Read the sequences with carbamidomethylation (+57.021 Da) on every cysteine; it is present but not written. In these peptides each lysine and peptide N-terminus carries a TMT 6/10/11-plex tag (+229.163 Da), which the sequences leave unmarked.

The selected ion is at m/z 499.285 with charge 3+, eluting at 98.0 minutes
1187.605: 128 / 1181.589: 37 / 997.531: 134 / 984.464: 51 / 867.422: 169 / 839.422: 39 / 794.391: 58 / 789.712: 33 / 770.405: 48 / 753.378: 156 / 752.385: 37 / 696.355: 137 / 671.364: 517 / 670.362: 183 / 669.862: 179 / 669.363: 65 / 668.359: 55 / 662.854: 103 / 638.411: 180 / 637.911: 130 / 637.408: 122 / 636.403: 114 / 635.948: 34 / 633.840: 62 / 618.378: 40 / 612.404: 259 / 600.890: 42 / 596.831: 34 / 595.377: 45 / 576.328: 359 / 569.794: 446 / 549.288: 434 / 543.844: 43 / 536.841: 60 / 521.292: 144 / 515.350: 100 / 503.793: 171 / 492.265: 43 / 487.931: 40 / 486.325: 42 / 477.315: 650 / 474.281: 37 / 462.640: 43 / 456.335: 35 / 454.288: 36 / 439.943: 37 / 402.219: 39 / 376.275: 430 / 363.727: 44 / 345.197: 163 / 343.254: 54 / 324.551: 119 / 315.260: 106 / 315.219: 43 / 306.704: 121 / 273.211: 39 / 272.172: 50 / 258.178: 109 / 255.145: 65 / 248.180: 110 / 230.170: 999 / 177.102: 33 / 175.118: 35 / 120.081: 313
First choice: DGFFGNPRK
Estimated confidence: 0.99
Share of listed intensity explained: 47%
Backbone bonds with an ion: 7 of 8
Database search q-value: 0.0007
Order not fixed by the main ion series: P7-R8
Annotation:
mz,ion
230.170,tag ion
549.288,b3
376.275,y1
576.328,y8^2+
120.081,imm(F)
612.404,y3-NH3
867.422,b6
345.197,b1
753.378,b5
521.292,a3
696.355,b4
306.704,y3-NH3^2+
258.178,y2-NH3^2+
515.350,y2-NH3
668.359,a4
363.727,y4-NH3^2+
315.219,y3^2+
402.219,b2
839.422,a6
474.281,y6^2+

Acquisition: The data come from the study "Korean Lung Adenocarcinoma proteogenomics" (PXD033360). The biological source of the sample is Homo sapiens. Recorded for this sample: material: lung tissue; clinical group: never-smoker lung adenocarcinoma without EGFR or ALK alteration; extract: tryptic peptides, high-pH reversed-phase fraction, global proteome; fraction: 12. Protease used: trypsin. Mass spectrometer Q Exactive, fragmentation HCD.